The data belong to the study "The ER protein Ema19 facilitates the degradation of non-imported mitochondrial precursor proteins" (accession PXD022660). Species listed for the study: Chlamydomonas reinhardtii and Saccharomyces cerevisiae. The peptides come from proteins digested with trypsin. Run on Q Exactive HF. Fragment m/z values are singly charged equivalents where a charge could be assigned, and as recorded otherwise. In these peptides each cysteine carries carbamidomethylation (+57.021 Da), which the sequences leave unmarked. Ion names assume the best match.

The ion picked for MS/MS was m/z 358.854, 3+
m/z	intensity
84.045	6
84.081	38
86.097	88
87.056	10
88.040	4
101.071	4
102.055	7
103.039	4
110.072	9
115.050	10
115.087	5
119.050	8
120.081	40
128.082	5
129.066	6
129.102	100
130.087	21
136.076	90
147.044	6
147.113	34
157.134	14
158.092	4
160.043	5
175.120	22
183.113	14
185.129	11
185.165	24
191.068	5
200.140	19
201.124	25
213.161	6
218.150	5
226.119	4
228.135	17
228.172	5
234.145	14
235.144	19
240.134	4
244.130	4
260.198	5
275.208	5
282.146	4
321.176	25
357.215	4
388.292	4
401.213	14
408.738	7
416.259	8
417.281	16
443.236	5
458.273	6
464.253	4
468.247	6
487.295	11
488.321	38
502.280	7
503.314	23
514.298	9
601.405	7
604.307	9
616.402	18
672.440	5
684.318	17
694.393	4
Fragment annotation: 147.11: y1; 234.15: y2; 321.18: y3; 468.25: y4; 684.32: y6; 129.10: y1-18; 130.09: y1-17; 235.14: a2; 84.08: immonium K-17; 88.04: immonium D; 120.08: immonium F; 136.08: immonium Y
Peptide matches:
#1 YVKDTFSSK [almost certain]
Formula: C49H75N11O16
Intensity explained: 42%
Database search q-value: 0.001
From protein: Histone H1 (HHO1, P53551)
Location: 205-213
Protein's organism: Saccharomyces cerevisiae
Neutral mass: 1073.540 Da